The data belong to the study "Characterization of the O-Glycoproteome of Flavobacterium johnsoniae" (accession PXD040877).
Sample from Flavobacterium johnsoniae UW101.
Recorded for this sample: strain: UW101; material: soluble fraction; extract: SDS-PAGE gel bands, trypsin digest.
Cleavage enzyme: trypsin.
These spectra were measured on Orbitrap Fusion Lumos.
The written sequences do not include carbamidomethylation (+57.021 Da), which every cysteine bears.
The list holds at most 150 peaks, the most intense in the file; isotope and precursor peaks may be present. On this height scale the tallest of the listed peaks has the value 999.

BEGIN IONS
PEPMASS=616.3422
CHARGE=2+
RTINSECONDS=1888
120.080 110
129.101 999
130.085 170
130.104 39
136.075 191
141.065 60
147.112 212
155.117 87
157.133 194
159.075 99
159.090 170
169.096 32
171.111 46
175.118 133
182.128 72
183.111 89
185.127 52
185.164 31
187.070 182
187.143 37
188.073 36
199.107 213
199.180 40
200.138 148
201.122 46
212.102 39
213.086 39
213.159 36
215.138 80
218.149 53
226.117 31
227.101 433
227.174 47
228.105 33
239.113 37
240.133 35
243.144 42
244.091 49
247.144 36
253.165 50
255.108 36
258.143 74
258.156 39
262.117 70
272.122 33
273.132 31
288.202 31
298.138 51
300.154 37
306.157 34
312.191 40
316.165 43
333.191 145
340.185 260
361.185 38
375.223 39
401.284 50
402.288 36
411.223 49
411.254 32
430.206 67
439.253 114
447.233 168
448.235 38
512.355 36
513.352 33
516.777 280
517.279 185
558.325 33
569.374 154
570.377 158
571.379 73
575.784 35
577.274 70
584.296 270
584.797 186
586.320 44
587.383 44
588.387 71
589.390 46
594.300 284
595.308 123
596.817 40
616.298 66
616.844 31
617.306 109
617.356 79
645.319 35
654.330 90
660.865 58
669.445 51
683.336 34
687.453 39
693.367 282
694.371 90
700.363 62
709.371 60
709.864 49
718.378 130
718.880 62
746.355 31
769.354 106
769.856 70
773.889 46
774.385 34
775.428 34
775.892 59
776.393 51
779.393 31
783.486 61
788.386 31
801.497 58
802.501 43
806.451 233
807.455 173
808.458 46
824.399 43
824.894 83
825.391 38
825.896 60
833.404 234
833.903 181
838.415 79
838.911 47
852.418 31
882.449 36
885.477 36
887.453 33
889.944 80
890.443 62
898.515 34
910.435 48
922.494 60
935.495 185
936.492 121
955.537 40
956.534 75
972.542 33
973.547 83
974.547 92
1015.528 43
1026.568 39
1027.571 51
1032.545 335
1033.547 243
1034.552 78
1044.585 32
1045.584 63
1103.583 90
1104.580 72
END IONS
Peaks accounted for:
- 120.080: Imm-F
- 129.101: y1-H2O
- 130.085: y1-NH3
- 130.104: y1-H2O 13C
- 147.112: y1
- 159.090: Imm-W
- 182.128: b2-H2O
- 183.111: b2-NH3
- 200.138: b2
- 298.138: APE internal
- 316.165: y2-NH3
- 333.191: y2
- 340.185: PEI internal
- 361.185: VFN internal
- 411.223: APEI internal
- 430.206: y3-NH3
- 439.253: PEIV internal
- 447.233: y3
- 448.235: y3 13C
- 516.777: y8++
- 517.279: y8++ 13C
- 577.274: y4-NH3
- 586.320: PEIVF internal
- 594.300: y4
- 595.308: y4 13C
- 693.367: y5
- 694.371: y5 13C
- 700.363: PEIVFN internal
- 806.451: y6
- 807.455: y6 13C
- 808.458: y6 13C2
- 935.495: y7
- 936.492: y7 13C
- 1015.528: y8-NH3
- 1032.545: y8
- 1033.547: y8 13C
- 1034.552: y8 13C2
- 1103.583: y9
- 1104.580: y9 13C
Putative IDs: {"KAPEIVFNWK": "almost certain, 99%"}
PTMs: none
Monoisotopic mass: 1230.6761 Da
Share of listed intensity explained: 44%
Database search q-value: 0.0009
From protein: Glu/Leu/Phe/Val dehydrogenase, C terminal (Fjoh_0457, A5FMS4)
Organism: Flavobacterium johnsoniae
Observed mass: 1230.670 Da